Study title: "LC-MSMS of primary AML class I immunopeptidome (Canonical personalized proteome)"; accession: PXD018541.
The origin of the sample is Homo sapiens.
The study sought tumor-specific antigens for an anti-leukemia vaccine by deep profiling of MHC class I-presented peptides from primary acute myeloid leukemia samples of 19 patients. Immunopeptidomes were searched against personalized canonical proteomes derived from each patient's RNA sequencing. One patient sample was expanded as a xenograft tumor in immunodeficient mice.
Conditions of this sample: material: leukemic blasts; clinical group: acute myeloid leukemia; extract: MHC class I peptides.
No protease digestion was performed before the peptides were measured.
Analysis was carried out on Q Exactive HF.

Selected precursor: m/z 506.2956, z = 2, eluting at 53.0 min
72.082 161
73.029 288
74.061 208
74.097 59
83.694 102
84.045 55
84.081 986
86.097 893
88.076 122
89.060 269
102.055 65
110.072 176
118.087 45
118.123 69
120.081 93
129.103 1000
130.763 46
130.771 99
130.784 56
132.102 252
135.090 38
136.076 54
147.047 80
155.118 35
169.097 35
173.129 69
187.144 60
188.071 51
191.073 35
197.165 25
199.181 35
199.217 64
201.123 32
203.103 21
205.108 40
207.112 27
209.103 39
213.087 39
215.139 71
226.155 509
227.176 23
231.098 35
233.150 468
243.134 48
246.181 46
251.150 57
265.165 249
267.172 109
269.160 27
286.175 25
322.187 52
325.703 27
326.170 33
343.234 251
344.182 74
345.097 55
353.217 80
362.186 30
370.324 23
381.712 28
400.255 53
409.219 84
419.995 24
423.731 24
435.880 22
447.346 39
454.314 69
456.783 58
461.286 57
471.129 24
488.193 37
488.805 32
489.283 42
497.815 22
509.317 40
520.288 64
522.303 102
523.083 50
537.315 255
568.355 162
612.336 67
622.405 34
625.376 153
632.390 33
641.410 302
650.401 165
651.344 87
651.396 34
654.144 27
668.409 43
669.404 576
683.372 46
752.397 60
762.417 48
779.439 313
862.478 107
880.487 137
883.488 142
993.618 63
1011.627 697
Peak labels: y1 = 132.102, y2 = 233.150, y5 = 612.336, y6 = 683.372, y8 = 883.488, b4 = 400.255, b5 = 537.315, b5 2+ = 269.160, b6 = 650.401, b6 2+ = 325.703, b7 = 779.439, b8 = 880.487, y2-H2O = 215.139, y3-H2O = 344.182, b5-NH3 = 520.288, b6-H2O = 632.390, b7-NH3 = 762.417, b7-NH3 2+ = 381.712, b8-H2O = 862.478, a5 = 509.317, a6 = 622.405, internal-LAH = 322.187, internal-SLAH = 409.219, immonium T = 74.061, immonium E-H2O = 84.045, immonium K-NH3 = 84.081, immonium L/I = 86.097, immonium E = 102.055, immonium H = 110.072
First choice: KSLAHLETL
Assignment confidence: 99%
Alternative assignments: none in contention
Modified residues: none; Mass error: +0.6 ppm; Backbone bonds with an ion: 7 of 8; Protein match: NBAS subunit of NRZ tethering complex (NBAS, A2RRP1)